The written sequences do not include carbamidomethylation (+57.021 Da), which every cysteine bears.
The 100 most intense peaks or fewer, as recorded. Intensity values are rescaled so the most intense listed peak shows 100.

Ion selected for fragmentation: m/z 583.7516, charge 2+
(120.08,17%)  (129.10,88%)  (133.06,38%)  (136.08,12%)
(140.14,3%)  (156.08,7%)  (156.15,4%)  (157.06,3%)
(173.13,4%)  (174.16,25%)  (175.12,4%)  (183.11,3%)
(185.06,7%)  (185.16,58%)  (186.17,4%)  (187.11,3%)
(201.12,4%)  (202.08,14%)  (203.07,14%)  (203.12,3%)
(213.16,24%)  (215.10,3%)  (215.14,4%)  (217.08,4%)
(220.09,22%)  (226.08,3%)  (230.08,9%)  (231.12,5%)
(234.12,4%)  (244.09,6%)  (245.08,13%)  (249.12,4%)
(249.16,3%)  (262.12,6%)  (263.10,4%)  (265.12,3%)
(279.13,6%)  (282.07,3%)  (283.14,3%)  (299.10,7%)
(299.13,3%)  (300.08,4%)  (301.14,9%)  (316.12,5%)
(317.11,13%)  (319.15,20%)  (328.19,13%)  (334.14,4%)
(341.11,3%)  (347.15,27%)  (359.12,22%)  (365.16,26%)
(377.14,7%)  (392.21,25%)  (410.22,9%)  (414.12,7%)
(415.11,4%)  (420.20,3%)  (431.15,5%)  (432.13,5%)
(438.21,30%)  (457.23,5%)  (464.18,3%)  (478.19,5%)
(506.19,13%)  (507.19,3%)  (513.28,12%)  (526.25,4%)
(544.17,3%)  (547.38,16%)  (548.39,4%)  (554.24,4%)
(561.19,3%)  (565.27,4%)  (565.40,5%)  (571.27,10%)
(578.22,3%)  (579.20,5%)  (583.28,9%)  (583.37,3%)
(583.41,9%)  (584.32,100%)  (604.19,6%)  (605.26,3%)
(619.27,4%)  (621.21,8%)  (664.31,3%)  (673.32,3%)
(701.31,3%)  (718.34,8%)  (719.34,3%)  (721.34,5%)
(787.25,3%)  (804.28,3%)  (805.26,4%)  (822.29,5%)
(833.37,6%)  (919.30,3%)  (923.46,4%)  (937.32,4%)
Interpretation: LVDENFDNSN
Estimated probability: 99%
Other candidates: nothing close
Molecular formula: C48H71N13O21
Calculated monoisotopic mass: 1165.4887 Da
Explained intensity: 34%
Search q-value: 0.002
Protein: MARVEL domain-containing protein (CPAR2_807950, G8BB22)
Location: 191-200
Precursor neutral mass: 1165.489 Da
Specificity: one end was not made by the enzyme
Residues whose order the peaks leave open: L1-V2
Explained peaks:
imm. F	120.08
y1	133.06
a2	185.16
a2 isotope	186.17
y2-H2O	202.08
y2-NH3	203.07
b2	213.16
y2	220.09
y3-H2O	316.12
y3-NH3	317.11
b3	328.19
y3	334.14
int. DEN-H2O	341.11
int. DEN	359.12
int. NFD	377.14
y4-H2O	431.15
y4-NH3	432.13
b4	457.23
int. FDNS	464.18
int. DENF	506.19
int. DENF isotope	507.19
b5-NH3	554.24
b5	571.27
y5-H2O	578.22
y5-NH3	579.20
b6-NH3	701.31
b6	718.34
b6 isotope	719.34
y7-NH3	822.29
b7	833.37
y8-NH3	937.32

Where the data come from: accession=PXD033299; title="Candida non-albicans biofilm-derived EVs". Taxon: Lodderomyces parapsilosis CDC317. The sample: strain: CDC 317 (ATCC MYA-4646); material: biofilm-derived extracellular vesicles; medium: RPMI 1640; time: 48 h biofilm; setting: biofilm in roller bottles, 37 °C. Proteins were digested with trypsin. Mass spectrometer: Q Exactive.